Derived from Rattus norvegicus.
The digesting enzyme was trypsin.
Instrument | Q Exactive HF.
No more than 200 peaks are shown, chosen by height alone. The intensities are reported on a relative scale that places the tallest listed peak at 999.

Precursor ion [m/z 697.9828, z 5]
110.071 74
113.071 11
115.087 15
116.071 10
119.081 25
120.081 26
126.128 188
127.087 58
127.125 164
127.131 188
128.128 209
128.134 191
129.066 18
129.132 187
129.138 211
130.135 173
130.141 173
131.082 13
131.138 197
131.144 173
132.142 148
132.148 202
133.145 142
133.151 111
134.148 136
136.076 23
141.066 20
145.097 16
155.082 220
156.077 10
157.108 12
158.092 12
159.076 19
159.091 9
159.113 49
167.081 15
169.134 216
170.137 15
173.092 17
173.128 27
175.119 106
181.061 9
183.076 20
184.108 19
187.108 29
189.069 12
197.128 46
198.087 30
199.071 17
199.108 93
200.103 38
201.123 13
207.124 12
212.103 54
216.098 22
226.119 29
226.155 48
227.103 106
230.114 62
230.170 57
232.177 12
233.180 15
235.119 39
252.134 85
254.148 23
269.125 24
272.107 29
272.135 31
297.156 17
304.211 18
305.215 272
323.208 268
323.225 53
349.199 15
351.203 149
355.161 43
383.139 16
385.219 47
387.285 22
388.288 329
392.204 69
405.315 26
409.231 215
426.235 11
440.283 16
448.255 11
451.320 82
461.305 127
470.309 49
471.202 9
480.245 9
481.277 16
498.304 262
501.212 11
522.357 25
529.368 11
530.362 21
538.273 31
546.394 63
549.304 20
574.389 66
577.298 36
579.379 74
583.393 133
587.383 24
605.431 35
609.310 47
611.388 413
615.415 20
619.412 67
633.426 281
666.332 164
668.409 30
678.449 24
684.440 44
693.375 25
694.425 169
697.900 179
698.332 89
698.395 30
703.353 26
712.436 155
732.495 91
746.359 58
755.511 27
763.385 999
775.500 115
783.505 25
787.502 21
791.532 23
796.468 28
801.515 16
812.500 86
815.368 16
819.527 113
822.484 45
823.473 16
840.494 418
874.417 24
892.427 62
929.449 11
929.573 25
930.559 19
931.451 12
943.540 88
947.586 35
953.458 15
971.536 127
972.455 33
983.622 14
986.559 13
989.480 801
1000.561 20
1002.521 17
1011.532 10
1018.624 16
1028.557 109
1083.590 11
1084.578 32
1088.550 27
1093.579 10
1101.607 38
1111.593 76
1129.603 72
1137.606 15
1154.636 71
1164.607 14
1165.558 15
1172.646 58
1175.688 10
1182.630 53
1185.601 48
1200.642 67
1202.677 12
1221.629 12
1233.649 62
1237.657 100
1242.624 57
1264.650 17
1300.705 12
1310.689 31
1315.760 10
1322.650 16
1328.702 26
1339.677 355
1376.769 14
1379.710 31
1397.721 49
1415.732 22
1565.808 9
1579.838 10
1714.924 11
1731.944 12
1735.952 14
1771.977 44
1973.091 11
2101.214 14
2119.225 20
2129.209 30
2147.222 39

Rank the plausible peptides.
RDILITQMGTAQSVSLK(+304.21)PGPVPEPGAEPHR
Assignment confidence: 99%
Also possible: none

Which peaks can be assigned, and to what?
immonium H = 110.07 | reporter ion = 126.13 | int PG-CO = 127.09 | reporter ion = 127.13 | reporter ion = 127.13 | reporter ion = 128.13 | reporter ion = 128.13 | int GA = 129.07 | reporter ion = 129.13 | reporter ion = 129.14 | reporter ion = 130.14 | reporter ion = 130.14 | int GT-CO = 131.08 | reporter ion = 131.14 | reporter ion = 131.14 | reporter ion = 132.14 | reporter ion = 132.15 | reporter ion = 133.15 | reporter ion = 133.15 | reporter ion = 134.15 | int GT-H2O = 141.07 | int TA-CO = 145.10 | int PG = 155.08 | y(1)-H2O = 157.11 | y(1)-NH3 = 158.09 | int GT = 159.08 | int SV-CO = 159.11 | int PV-CO = 169.13 | int PV-CO iso1 = 170.14 | int TA = 173.09 | int SL-CO = 173.13 | y(1) = 175.12 | b(3)-H2O^2 = 184.11 | int SV = 187.11 | int MG = 189.07 | int PV = 197.13 | int QS-H2O = 198.09 | int PE-CO = 199.11 | int AQ = 200.10 | int SL = 201.12 | int PH-CO = 207.12 | int TQ-H2O = 212.10 | int QS = 216.10 | int PGA = 226.12 | int PE = 227.10 | int TQ = 230.11 | int PH = 235.12 | int PGP = 252.13 | int GPV = 254.15 | b(2) = 272.14 | whole tag = 305.22 | int PGPV = 351.20 | int EPGA = 355.16 | b(3) = 385.22 | y(3)-NH3 = 392.20 | y(3) = 409.23 | int PGPVP = 448.26 | a(4) = 470.31 | b(4)-NH3 = 481.28 | b(4) = 498.30 | int K(+304.21)P = 530.36 | y(4) = 538.27 | int LK(+304.21) = 546.39 | int PGPVPE = 577.30 | a(5) = 583.39 | int K(+304.21)PG = 587.38 | y(5) = 609.31 | b(5) = 611.39 | int SLK(+304.21)-H2O = 615.42 | int SLK(+304.21) = 633.43 | y(6) = 666.33 | a(6) = 684.44 | b(6)-H2O = 694.43 | b(6) = 712.44 | int VSLK(+304.21) = 732.50 | y(7)-NH3 = 746.36 | y(7) = 763.39 | a(7) = 812.50 | b(7)-H2O = 822.48 | b(7)-NH3 = 823.47 | b(7) = 840.49 | y(8)-H2O = 874.42 | y(8) = 892.43 | a(8) = 943.54 | b(8) = 971.54 | y(9)-NH3 = 972.46 | y(16)^2 = 986.56 | y(9) = 989.48 | a(9) = 1000.56 | b(9)-NH3 = 1011.53 | b(9) = 1028.56 | y(10) = 1088.55 | a(10) = 1101.61 | b(10)-H2O = 1111.59 | b(10) = 1129.60 | a(11) = 1172.65 | b(11)-H2O = 1182.63 | y(11) = 1185.60 | b(11) = 1200.64 | y(12) = 1242.62 | a(12) = 1300.71 | b(12)-H2O = 1310.69 | y(13)-NH3 = 1322.65 | b(12) = 1328.70 | y(13) = 1339.68 | b(13)-H2O = 1397.72 | b(13) = 1415.73 | b(16) = 1714.92 | y(14) = 1771.98 | a(17) = 2119.23 | b(17)-H2O = 2129.21 | b(17) = 2147.22

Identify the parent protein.
Protein bassoon (Bsn, O88778), residues 1807 to 1836.